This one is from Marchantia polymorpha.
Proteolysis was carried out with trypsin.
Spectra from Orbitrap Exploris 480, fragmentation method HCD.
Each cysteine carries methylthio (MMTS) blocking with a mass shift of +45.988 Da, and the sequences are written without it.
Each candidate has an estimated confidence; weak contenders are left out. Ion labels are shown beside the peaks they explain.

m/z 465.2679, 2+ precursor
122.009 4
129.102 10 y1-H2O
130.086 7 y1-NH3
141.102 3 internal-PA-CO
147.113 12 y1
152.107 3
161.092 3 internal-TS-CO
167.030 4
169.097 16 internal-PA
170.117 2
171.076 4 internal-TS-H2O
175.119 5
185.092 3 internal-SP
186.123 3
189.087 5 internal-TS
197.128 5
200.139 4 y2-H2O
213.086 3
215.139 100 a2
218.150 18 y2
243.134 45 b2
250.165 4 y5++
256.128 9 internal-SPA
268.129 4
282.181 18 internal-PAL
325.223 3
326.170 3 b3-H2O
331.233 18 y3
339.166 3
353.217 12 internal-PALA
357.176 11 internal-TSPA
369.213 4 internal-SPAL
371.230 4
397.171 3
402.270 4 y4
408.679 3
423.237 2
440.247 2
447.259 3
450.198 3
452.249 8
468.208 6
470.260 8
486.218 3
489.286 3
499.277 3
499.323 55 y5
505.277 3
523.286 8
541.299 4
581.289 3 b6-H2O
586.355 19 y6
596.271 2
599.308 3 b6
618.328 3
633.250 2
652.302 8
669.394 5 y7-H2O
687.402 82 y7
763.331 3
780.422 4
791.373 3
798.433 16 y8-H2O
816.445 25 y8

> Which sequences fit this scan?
{"LETSPALAK": "secure"}

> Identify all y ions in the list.
y1, y2, y3, y4, y5, y6, y7 and y8.

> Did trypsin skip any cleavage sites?
No, none.

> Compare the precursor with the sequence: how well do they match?
The error is -1.8 ppm relative to the theoretical m/z of 465.2687.

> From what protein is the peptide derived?
C-CAP/cofactor C-like domain-containing protein (AXG93_613s1030, A0A176VNS2), residues 25 to 33.